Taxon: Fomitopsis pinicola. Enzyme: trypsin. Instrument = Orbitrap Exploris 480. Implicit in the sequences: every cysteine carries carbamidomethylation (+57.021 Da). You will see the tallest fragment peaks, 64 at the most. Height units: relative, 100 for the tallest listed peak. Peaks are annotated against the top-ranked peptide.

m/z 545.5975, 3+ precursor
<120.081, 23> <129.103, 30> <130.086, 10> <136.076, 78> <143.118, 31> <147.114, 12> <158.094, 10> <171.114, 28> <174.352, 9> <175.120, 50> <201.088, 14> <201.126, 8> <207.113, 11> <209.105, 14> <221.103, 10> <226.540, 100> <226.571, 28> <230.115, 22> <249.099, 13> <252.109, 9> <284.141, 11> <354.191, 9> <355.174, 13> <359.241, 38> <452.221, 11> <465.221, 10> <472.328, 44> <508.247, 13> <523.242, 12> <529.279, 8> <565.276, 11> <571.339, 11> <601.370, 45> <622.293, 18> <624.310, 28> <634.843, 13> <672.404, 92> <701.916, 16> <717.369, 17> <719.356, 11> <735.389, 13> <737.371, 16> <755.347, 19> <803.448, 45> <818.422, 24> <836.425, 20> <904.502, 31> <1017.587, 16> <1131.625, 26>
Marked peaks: y1 +R 175.120 | y3 +YN 452.221 | y5 +TA 624.310 | y6 +M 755.347 | b6 717.369 | y1-NH3 158.094 | a2 207.113 | imm Y 136.076
Top candidate: YAKPWAYMTAYNR
Estimated probability: 90%
Molecular formula: C77H107N19O19S
Monoisotopic mass: 1633.7711 Da
Precursor error: -0.3 ppm
Matched intensity: 20%
Bonds covered: 5 of 12
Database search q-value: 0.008
Protein: beta-glucosidase (FOMPIDRAFT_80649, S8DU32)